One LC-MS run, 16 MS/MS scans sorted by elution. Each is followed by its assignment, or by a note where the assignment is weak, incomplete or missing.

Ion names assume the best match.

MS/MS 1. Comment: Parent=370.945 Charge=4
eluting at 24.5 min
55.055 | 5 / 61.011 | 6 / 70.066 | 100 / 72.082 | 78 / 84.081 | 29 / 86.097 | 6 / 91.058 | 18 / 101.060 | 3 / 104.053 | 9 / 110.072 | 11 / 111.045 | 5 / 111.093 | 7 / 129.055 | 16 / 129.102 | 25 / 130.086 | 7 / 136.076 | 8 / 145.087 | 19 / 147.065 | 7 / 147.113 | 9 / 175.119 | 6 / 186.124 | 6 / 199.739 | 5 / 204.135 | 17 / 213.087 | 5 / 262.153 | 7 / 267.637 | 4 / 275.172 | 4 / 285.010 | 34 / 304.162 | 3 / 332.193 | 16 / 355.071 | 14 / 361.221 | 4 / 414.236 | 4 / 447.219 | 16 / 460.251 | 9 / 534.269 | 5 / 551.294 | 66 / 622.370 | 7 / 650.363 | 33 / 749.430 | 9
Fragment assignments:
147.11: y1+ +K
204.14: y2+ +G
275.17: y3+ +A
332.19: y4+ +G
447.22: y5+ +N(deam)
534.27: y11++
186.12: b2+ +KG
414.24: b4+ +EV
551.29: b5+ +H
650.36: b6+ +V
749.43: b7+ +V
129.10: y1-H2O+
130.09: y1-NH3+
267.64: b5-NH3++
622.37: a6+
213.09: int PN(deam)
70.07: P immonium
72.08: V immonium
84.08: K-NH3 immonium
104.05: M immonium
110.07: H immonium
Sequences that fit:
1) KGEVHVVMGPN(deam)GAGK, confident, 98%

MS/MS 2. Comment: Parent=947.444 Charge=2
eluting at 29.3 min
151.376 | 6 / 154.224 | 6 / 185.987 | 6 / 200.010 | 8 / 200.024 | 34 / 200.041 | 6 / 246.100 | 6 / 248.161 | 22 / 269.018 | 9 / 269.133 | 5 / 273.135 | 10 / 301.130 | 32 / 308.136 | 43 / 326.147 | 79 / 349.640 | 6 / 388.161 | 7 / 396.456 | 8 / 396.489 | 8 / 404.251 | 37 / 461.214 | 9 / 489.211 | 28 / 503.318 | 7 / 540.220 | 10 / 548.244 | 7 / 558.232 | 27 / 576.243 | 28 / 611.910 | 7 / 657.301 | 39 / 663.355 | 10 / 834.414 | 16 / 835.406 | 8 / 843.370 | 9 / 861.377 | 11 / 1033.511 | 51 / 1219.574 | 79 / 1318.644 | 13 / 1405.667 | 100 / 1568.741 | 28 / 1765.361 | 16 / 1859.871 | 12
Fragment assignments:
248.16: y2+ +TK
404.25: y4+ +GV
503.32: y5+ +V
663.36: y6+ +C(cam)
834.41: y8+ +GN
1033.51: y10+ +AQ
1219.57: y12+ +AD
1318.64: y13+ +V
1405.67: y14+ +S
1568.74: y15+ +Y
326.15: b3+ +TSH
489.21: b4+ +Y
576.24: b5+ +S
861.38: b8+ +VAD
308.14: b3-H2O+
558.23: b5-H2O+
657.30: b6-H2O+
843.37: b8-H2O+
461.21: a4+
548.24: a5+
273.14: int HY-CO
301.13: int HY
388.16: int SHY
Sequences that fit:
1) TSHYSVADAQGNC(cam)VGVTK, confident, 99%

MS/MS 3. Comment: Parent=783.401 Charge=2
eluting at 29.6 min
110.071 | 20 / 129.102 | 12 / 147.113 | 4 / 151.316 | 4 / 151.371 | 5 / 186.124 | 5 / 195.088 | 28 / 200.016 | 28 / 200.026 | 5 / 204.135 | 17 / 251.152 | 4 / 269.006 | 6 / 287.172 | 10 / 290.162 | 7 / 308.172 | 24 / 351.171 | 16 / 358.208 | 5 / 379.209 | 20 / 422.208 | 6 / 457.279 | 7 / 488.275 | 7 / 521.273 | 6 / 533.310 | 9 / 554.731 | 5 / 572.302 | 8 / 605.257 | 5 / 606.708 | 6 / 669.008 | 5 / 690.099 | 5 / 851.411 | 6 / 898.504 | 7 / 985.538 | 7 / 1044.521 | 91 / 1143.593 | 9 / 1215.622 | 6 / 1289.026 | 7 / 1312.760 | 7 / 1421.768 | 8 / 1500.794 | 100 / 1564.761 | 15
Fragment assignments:
147.11: y1+ +K
204.14: y2+ +G
351.17: y3+ +M(ox)
422.21: y4+ +A
521.27: y5+ +V
195.09: b2+ +HG
308.17: b3+ +I
379.21: b4+ +A
1044.52: b11+
1143.59: b12+ +V
572.30: b12++
129.10: y1-H2O+
186.12: y2-H2O+
287.17: y3-CH4SO+
358.21: y4-CH4SO+
457.28: y5-CH4SO+
898.50: y10-CH4SO+
985.54: y11-CH4SO+
290.16: b3-H2O+
110.07: H immonium
Sequences that fit:
1) HGIAHSGGVLDVAM(ox)GK with an M+1 precursor, confident, 99%

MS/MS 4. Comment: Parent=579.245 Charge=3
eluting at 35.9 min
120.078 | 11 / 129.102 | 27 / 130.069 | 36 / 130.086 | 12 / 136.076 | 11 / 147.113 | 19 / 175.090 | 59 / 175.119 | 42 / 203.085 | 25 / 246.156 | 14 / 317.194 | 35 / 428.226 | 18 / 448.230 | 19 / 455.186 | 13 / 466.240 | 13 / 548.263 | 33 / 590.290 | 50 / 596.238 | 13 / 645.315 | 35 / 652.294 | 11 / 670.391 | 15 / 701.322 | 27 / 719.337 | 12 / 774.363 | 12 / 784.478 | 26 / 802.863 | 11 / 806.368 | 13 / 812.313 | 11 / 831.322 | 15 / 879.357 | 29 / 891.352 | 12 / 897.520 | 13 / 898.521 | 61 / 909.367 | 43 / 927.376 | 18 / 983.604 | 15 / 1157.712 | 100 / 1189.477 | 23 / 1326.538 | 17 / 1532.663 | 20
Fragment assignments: none
Sequences that fit: unknown

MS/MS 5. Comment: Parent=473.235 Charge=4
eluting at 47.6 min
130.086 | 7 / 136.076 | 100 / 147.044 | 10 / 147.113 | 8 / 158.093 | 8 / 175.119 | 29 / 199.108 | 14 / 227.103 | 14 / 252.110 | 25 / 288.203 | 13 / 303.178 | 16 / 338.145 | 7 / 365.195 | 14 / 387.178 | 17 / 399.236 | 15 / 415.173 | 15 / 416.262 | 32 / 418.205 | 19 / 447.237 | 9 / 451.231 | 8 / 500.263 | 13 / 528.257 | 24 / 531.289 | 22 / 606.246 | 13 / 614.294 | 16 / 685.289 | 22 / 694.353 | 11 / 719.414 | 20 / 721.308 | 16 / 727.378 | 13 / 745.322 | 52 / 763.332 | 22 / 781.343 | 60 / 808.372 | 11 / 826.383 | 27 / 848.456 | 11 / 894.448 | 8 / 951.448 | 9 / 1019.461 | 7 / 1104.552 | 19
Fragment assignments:
175.12: y1+ +R
288.20: y2+ +L
416.26: y3+ +Q
531.29: y4+ +D
781.34: y6+ +PE(al)
951.45: y8+ +GI
415.17: b4+
528.26: b5+ +L
826.38: b8+ +PNS
158.09: y1-NH3+
399.24: y3-NH3+
763.33: y6-H2O+
808.37: b8-H2O+
387.18: a4+
500.26: a5+
252.11: int GGH
365.20: int GGHL
136.08: Y immonium
Sequences that fit:
1) YGGHLPNSIGIPEDQLR + an aluminium ion in place of three protons (+23.958 Da) (site open), probable, 90%

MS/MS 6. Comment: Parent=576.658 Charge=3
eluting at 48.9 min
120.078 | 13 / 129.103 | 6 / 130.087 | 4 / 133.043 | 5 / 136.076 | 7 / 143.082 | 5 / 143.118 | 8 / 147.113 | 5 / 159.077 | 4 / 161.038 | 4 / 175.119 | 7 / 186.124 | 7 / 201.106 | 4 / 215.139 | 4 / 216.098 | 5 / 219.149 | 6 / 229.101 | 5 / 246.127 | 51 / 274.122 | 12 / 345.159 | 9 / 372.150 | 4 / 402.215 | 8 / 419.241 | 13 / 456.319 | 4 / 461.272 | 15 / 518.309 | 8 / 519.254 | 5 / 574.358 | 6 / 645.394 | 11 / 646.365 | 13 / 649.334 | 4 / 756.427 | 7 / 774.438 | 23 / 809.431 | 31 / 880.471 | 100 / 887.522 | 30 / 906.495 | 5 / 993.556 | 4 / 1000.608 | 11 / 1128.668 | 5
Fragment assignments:
147.11: y1+ +K
461.27: y3+ +K(cam)E
574.36: y4+ +I
645.39: y5+ +A
774.44: y6+ +E
887.52: y7+ +I
1000.61: y8+ +I
1128.67: y9+ +Q
143.08: b2+ +AA
129.10: y1-H2O+
130.09: y1-NH3+
756.43: y6-H2O+
372.15: int NEQ
Sequences that fit:
1) AALTNEQIIEAIK(cam)EK, likely, 70%

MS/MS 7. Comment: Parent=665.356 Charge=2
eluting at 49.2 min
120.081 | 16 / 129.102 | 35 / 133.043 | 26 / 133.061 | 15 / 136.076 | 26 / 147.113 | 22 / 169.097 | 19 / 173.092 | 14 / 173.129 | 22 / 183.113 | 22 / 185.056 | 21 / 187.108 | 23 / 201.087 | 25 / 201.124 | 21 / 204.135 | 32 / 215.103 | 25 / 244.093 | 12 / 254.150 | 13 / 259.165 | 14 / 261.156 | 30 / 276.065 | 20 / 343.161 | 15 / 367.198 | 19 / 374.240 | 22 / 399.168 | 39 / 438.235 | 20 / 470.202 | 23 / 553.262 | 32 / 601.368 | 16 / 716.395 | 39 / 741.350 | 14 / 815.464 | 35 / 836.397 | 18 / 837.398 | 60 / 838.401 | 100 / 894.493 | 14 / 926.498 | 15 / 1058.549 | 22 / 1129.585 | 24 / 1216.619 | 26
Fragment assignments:
147.11: y1+ +K
261.16: y2+ +N
374.24: y3+ +L
601.37: y5+ +NI
716.40: y6+ +N(deam)
815.46: y7+ +V
1058.55: y9+ +DQ
1129.59: y10+ +A
1216.62: y11+ +S
201.12: b2+ +IS
129.10: y1-H2O+
926.50: y8-NH3+
183.11: b2-H2O+
254.15: b3-H2O+
173.13: a2+
343.16: int DQV
Sequences that fit:
1) ISADQVN(deam)NILNK, probable, 95%

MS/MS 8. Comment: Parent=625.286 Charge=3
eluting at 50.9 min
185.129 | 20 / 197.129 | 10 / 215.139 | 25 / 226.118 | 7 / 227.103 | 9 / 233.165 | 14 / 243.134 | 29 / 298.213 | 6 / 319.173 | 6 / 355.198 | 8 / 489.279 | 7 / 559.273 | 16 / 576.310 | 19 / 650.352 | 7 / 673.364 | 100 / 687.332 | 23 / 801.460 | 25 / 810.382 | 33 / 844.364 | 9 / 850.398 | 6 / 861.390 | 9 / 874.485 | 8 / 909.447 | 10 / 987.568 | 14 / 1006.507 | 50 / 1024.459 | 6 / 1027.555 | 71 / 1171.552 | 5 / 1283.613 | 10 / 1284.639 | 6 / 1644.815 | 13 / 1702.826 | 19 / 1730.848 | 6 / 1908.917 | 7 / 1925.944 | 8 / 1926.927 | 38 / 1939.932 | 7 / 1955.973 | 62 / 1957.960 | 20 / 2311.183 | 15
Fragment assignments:
559.27: y5+
687.33: y7+ +GA
850.40: y8+ +Y
861.39: b6+
1024.46: b7+ +Y
844.36: b6-NH3+
Sequences that fit:
1) QYH(cam)LFDYYGAPDAEK, unlikely, 35%

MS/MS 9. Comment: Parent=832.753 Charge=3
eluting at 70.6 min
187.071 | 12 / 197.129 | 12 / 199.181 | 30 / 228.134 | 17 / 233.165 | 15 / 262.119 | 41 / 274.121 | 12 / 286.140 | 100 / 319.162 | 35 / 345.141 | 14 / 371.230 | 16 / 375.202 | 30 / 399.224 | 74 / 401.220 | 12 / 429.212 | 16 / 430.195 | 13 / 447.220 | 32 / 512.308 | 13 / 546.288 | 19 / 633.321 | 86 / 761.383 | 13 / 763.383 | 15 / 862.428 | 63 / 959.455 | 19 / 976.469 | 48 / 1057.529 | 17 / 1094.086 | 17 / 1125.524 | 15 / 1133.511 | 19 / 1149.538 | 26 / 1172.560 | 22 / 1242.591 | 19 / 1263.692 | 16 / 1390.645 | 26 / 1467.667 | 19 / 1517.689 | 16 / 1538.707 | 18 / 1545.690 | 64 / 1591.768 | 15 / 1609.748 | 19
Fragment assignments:
319.16: y3+ +GDK
447.22: y4+ +Q
546.29: y5+ +V
633.32: y6+ +S
761.38: y7+ +Q
862.43: y8+ +T
976.47: y9+ +N
1467.67: y13+
1538.71: y14+ +A
1609.75: y15+ +A
187.07: b2+ +AD
286.14: b3+ +V
399.22: b4+ +I
512.31: b5+ +I
429.21: y4-H2O+
430.20: y4-NH3+
371.23: a4+
228.13: int NI
262.12: int FN
345.14: int TQD
375.20: int IFN
Sequences that fit:
1) ADVIIFNIAATQDFNTQSVQGDK with an M+1 precursor, probable, 95%

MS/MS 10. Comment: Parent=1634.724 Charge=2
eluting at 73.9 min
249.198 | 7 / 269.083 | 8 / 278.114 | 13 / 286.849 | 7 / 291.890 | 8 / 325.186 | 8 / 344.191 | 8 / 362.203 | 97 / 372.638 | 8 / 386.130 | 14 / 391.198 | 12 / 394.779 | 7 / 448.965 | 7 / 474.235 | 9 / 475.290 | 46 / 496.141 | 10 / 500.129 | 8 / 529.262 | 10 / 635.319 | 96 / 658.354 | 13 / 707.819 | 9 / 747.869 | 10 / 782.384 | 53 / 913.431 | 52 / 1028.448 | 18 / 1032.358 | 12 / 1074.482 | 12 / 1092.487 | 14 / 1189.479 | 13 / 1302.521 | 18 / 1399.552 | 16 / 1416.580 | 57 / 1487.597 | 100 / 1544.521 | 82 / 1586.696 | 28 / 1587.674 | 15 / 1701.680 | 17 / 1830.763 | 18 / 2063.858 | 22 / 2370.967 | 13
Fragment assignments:
362.20: y4+
475.29: y5+ +I
635.32: y6+ +C(cam)
782.38: y7+ +F
913.43: y8+ +M
1028.45: y9+ +D
1302.52: y11+ +NC(cam)
1416.58: y12+ +N
1487.60: y13+ +A
1586.70: y14+ +V
1701.68: y15+ +D
2063.86: y18+ +SFQ
391.20: b4+
1092.49: b11+
344.19: y4-H2O+
1399.55: y12-NH3+
658.35: b7-H2O+
1074.48: b11-H2O+
278.11: int GYG
Sequences that fit:
1) LGYGLTAEGN(deam)DLSFQDVANNC(cam)DMFC(cam)IGGTK, likely, 70%
2) LGYGLTAEGNDLSFQDVANNC(cam)DMFC(cam)IGGTK with an M+1 precursor, unlikely, 15%

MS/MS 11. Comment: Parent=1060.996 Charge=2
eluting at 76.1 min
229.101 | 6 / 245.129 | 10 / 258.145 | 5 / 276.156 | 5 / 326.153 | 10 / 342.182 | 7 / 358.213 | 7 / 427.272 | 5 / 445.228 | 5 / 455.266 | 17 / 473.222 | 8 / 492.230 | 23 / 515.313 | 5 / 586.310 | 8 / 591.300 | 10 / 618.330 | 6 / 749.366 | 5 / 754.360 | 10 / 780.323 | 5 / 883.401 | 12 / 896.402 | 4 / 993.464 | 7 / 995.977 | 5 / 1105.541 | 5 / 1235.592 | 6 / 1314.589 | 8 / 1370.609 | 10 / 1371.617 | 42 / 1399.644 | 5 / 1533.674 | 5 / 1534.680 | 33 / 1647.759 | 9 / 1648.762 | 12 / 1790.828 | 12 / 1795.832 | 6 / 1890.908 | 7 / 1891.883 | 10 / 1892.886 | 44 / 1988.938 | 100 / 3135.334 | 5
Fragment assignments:
276.16: y2+ +EK
492.23: y4+ +SE
591.30: y5+ +V
754.36: y6+ +Y
883.40: y7+ +E
1370.61: y12+
1533.67: y13+ +Y
1890.91: y16+ +PFL
229.10: b2+ +MP
326.15: b3+ +P
473.22: b4+ +F
586.31: b5+ +L
749.37: b6+ +Y
258.15: y2-H2O+
445.23: a4+
342.18: int PPF
358.21: int PFL
455.27: int PPFL
618.33: int PPFLY
1371.62: y12+ 13C
1534.68: y13+ 13C
Sequences that fit:
1) MPPFLYGGEMIEYVSEEK with an M+2 precursor, confident, 99%

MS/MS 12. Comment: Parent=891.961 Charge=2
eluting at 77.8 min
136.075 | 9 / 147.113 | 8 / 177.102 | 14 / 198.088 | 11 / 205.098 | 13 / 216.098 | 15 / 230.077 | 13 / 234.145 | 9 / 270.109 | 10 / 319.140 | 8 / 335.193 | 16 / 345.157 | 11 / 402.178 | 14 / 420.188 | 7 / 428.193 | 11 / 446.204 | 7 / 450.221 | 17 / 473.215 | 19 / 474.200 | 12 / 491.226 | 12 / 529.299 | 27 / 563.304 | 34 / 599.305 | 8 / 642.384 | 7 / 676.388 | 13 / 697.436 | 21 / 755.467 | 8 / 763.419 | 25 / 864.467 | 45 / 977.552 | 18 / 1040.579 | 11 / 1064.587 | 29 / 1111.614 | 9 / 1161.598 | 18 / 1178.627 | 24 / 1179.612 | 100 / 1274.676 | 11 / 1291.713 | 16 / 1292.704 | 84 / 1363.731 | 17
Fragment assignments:
147.11: y1+ +K
234.15: y2+ +S
335.19: y3+ +T
450.22: y4+ +D
563.30: y5+ +L
676.39: y6+ +I
763.42: y7+ +S
864.47: y8+ +T
977.55: y9+ +L
1064.59: y10+ +S
1179.61: y11+ +N(deam)
1292.70: y12+ +I
1363.73: y13+ +A
205.10: b2+ +GF
319.14: b3+ +N
420.19: b4+ +T
491.23: b5+ +A
1161.60: y11-H2O+
1274.68: y12-H2O+
402.18: b4-H2O+
473.22: b5-H2O+
474.20: b5-NH3+
177.10: a2+
198.09: int NT-H2O
216.10: int NT
Sequences that fit:
1) GFNTAIN(deam)SLTSILDTSK, possible, 50%
2) GFNTAIN(deam)SITSILDTSK, possible, 50%

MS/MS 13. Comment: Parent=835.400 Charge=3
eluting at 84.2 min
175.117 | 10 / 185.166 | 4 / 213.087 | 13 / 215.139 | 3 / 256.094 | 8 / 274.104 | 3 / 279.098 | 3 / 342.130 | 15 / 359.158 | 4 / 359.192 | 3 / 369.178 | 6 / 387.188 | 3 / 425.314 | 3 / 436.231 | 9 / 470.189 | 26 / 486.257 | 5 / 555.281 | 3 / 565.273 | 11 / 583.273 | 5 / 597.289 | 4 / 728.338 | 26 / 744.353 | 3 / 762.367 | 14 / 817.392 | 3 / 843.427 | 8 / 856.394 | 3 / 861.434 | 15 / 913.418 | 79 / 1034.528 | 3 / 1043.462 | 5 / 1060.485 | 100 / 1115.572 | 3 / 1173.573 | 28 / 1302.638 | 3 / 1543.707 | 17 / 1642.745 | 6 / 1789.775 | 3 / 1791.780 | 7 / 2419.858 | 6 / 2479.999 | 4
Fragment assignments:
175.12: y1+ +R
436.23: y3+ +FN
565.27: y4+ +E
728.34: y5+ +Y
856.39: y6+ +Q
913.42: y7+ +G
1060.49: y8+ +F
1173.57: y9+ +I
1642.75: y13+
274.10: b3+ +N(deam)GT
387.19: b4+ +L
486.26: b5+ +V
762.37: b7+ +EF
861.43: b8+ +V
1043.46: y8-NH3+
256.09: b3-H2O+
369.18: b4-H2O+
597.29: b6-H2O+
744.35: b7-H2O+
843.43: b8-H2O+
359.19: a4+
213.09: int PD
215.14: int TL
342.13: int PDE
470.19: int PDEQ
583.27: int PDEQI
Sequences that fit:
1) N(deam)GTLVEFVPDEQIFGQYEFNR with an M+1 precursor, probable, 90%

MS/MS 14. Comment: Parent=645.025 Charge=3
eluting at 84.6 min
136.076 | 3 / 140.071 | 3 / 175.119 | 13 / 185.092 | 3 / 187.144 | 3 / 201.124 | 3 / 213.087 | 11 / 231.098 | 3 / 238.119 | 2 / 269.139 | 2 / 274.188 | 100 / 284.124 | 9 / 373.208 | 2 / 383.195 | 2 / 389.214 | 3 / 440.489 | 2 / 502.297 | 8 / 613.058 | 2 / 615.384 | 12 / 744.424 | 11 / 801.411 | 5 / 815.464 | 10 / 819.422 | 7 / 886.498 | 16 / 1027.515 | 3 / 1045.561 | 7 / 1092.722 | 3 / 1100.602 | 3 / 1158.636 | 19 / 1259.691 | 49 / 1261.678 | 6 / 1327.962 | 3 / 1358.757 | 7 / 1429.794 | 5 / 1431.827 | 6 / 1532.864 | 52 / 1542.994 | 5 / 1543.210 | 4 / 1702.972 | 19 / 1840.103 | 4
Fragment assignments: none
Sequences that fit: no reliable match

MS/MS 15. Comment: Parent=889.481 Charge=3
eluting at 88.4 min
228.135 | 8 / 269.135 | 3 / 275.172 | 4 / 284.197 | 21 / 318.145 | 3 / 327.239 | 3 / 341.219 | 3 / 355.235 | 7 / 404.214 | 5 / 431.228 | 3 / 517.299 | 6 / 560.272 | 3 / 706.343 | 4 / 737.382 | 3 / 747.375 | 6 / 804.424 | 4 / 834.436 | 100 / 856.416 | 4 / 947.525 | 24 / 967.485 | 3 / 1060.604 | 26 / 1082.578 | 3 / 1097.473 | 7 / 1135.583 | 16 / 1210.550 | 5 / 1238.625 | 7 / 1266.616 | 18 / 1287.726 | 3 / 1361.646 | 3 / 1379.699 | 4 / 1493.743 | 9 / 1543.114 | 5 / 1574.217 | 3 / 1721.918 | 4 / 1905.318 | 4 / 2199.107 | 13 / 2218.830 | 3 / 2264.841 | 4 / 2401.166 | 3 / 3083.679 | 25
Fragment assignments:
275.17: y3+ +GAK
404.21: y4+ +E
517.30: y5+ +L
737.38: y7+ +GY
834.44: y8+ +P
947.53: y9+ +L
1060.60: y10+ +I
1287.73: y12+ +NI
2199.11: y20+
284.20: b3+ +IGL
804.42: b8+
967.49: b9+ +Y
1135.58: b11+ +PA
1266.62: b12+ +M
1379.70: b13+ +L
1493.74: b14+ +N
1238.63: a12+
228.14: int LN
318.15: int PGY
341.22: int LNI
355.24: int GLIA
431.23: int LPGY
560.27: int PGYLE
Sequences that fit:
1) IGLIAGQEYPAMLNIILPGYLEGAK, carrying a sodium ion in place of a proton (+21.982 Da) at an undetermined site, probable, 90%

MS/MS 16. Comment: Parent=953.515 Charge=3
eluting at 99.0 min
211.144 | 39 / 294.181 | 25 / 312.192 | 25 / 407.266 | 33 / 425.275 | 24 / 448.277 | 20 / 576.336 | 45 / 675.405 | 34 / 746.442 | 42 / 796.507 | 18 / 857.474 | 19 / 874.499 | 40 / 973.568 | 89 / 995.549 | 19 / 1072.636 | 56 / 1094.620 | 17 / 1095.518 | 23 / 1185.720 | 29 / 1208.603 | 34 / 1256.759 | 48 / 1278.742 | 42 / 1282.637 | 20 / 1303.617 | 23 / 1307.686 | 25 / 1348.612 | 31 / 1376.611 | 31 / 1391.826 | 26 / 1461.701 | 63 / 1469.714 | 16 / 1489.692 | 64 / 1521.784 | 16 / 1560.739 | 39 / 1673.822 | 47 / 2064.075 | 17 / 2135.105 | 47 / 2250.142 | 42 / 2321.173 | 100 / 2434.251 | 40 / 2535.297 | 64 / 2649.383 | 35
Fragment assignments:
448.28: y4+
576.34: y6+ +GA
675.41: y7+ +V
746.44: y8+ +A
874.50: y9+ +Q
973.57: y10+ +V
1072.64: y11+ +V
1185.72: y12+ +L
1256.76: y13+ +A
2064.08: y20+
2135.11: y21+ +A
2250.14: y22+ +D
2321.17: y23+ +A
2434.25: y24+ +I
2535.30: y25+ +T
211.14: b2+ +IP
425.28: b4+ +LT
1303.62: b13+
1489.69: b14+ +W
1673.82: b16+ +IA
857.47: y9-NH3+
407.27: b4-H2O+
1461.70: a14+
294.18: int PLT-H2O
312.19: int PLT
Sequences that fit:
1) IPLTIADANAEDGWIALVVQAVGASTIK with a sodium ion in place of a proton (+21.982 Da); the site is not settled, probable, 90%

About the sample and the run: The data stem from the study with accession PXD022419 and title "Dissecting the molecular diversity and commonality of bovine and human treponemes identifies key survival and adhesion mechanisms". Sample details: organism: Treponema phagedenis; material: cell pellet. Digestion: trypsin. MS/MS acquired on Q Exactive.